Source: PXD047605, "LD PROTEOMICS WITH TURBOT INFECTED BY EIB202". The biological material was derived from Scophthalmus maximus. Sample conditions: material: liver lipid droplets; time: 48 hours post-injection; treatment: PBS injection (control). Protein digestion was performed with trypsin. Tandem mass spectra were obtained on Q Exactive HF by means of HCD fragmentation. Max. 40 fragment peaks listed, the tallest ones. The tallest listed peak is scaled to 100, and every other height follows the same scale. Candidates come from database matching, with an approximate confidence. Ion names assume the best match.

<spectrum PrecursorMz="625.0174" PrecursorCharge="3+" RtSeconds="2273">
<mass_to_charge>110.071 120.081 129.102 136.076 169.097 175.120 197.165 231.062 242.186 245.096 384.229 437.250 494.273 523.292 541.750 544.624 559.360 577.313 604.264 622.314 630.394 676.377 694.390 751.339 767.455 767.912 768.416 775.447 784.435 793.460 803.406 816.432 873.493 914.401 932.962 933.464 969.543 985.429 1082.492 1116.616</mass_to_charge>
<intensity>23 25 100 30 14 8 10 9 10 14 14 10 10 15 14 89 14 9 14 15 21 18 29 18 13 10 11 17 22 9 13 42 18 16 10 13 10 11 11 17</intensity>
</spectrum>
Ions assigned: 110.071 immonium H | 120.081 immonium F | 175.120 y1 | 242.186 b2 | 384.229 y7(2+) | 494.273 b9-H2O(2+) | 544.624 y15(3+) | 559.360 y5 | 630.394 y6 | 694.390 y13(2+) | 767.455 y7 | 767.912 y14(2+) | 768.416 y14(2+)+i | 784.435 y15-CH4SO(2+) | 816.432 y15(2+) | 969.543 y9 | 1116.616 y10
Candidate: KIPM[+15.9949]ATVFTTHATLLGR
Match confidence: confident
Chemical formula: C84H141N23O23S | Mass error: +0.7 ppm | Backbone bonds with an ion: 9 of 16 | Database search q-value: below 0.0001 | Precursor neutral mass: 1872.030 Da